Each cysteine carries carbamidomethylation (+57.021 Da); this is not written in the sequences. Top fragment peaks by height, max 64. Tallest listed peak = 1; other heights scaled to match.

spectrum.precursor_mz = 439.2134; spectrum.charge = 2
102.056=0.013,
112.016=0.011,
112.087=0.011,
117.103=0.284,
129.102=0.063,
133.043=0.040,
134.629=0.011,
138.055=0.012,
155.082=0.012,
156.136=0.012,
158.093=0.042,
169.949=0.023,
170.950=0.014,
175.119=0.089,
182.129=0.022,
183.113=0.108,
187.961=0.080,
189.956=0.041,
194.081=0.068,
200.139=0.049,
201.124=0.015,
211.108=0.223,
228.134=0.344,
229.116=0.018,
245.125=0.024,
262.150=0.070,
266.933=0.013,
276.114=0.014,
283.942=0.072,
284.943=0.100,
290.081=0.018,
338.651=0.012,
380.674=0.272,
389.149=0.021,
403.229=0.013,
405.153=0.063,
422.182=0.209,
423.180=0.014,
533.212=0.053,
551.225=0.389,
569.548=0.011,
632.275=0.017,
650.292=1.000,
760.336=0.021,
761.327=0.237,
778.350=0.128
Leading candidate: VQVECSR (secure, 99%)
Mods: only the fixed ones
Chemical formula: C34H60N12O13S
Error: -0.1 ppm
Share of listed intensity explained: 77%
Bonds covered: 6 of 6
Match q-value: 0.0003
Protein match: Collagen alpha-1(XII) chain (COL12A1, Q99715)
Location: 427-433
Precursor neutral mass: 876.412 Da
Order not fixed by the main ion series: none
Fragment matches: [(102.056, "imm(E)"), (112.087, "imm(R-NH3)"), (133.043, "imm(C(cam))"), (158.093, "y(1)-NH3+"), (175.119, "y(1)+"), (200.139, "a(2)+"), (201.124, "VE-CO internal"), (211.108, "b(2)-NH3+"), (228.134, "b(2)+"), (229.116, "VE internal"), (245.125, "y(2)-NH3+"), (262.150, "y(2)+"), (276.114, "y(4)++"), (290.081, "EC internal"), (380.674, "y(6)-H2O++"), (389.149, "VEC internal"), (405.153, "y(3)-NH3+"), (422.182, "y(3)+"), (533.212, "y(4)-H2O+"), (551.225, "y(4)+"), (650.292, "y(5)+"), (760.336, "y(6)-H2O+"), (761.327, "y(6)-NH3+"), (778.350, "y(6)+")]

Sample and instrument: Derived from Homo sapiens. The sample: run type: fraction series; material: kidney cortex biopsy, pooled; fraction: gel slice 03. Enzymatic digestion was performed using trypsin. For these measurements the instrument was Q Exactive HF.